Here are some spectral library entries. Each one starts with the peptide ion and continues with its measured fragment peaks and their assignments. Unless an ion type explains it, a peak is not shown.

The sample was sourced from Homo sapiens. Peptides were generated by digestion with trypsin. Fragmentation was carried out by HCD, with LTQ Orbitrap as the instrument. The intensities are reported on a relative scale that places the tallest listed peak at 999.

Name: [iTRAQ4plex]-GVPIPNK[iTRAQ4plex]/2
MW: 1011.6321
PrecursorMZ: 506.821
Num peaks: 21
145.109 92 tag ion
174.136 230 a1
202.130 361 b1
273.204 136 a2
274.188 10 y1-NH3
291.215 301 y1
301.199 118 b2
387.249 11 y2-H2O
388.231 39 y2-NH3
398.251 25 b3
405.257 67 y2
483.340 39 a4
484.300 34 y3-H2O
485.283 54 y3-NH3
498.310 12 parent-NH3++
502.310 999 y3
511.335 105 b4
615.394 42 y4
695.421 15 y5-NH3
712.447 256 y5
811.515 13 y6
Estimated confidence: 99%

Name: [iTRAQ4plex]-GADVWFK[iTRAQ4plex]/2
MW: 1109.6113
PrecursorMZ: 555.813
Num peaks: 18
120.081 74 imm. F
145.109 116 tag ion
159.091 31 imm. W
174.135 61 a1
202.130 90 b1
245.172 47 a2
273.167 117 b2
286.154 19 int VW
291.215 464 y1
388.194 999 b3
438.282 500 y2
459.266 30 a4
487.263 188 b4
624.362 242 y3
645.346 24 a5
673.342 54 b5
723.431 213 y4
820.410 29 b6
Estimated confidence: 99%

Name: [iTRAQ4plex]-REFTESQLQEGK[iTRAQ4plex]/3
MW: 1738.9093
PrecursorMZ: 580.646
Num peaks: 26
120.081 109 imm. F
291.216 354 y1
330.684 95 b4-H2O++
348.239 999 y2
404.212 185 b5++
430.255 56 b2
438.721 175 b6-H2O++
447.731 186 b6++
459.270 584 y3-H2O
477.281 671 y3
502.752 93 b7-H2O++
511.756 173 b7++
512.257 192 b7++ iso1
560.296 55 b3-NH3
587.329 139 y4-H2O
588.313 581 y4-NH3
605.341 161 y4
632.327 46 b9++
632.829 61 b9++ iso1
633.333 64 b9++ iso2
660.363 60 b4-H2O
718.427 157 y5
807.416 138 b5
876.434 57 b6-H2O
877.437 59 b6-H2O iso1
894.452 54 b6
Estimated confidence: 99%

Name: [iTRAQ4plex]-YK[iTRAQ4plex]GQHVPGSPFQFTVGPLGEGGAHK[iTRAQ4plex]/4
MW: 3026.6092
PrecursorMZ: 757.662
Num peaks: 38
110.071 768 imm. H
120.081 807 imm. F
127.087 140 int PG-CO
136.075 100 imm. Y
155.081 220 int PG
214.642 92 y2++
217.133 294 int PF-CO
224.103 144 int PGS-H2O
242.113 95 int PGS
245.128 180 int PF
276.134 82 int FQ
291.217 965 y1
373.187 174 int PFQ
383.232 262 b4++
400.214 172 y7++
410.266 171 y2-H2O
428.277 794 y2
442.755 138 b5-H2O++
451.761 999 b5++
486.236 87 int PGSPF
499.313 177 y3
501.293 363 b6++
505.282 277 y9++
533.793 187 y10++
534.294 204 y10++ iso1
556.334 186 y4
612.842 236 b9-H2O++
613.354 790 y5
614.294 132 int PGSPFQ
742.398 114 y6
743.907 111 b11++
765.456 473 b4
799.419 459 y7
807.939 128 b12++
808.440 204 b12++ iso1
902.516 180 b5
1001.583 203 b6
1002.588 212 b6 iso1
Estimated confidence: 99%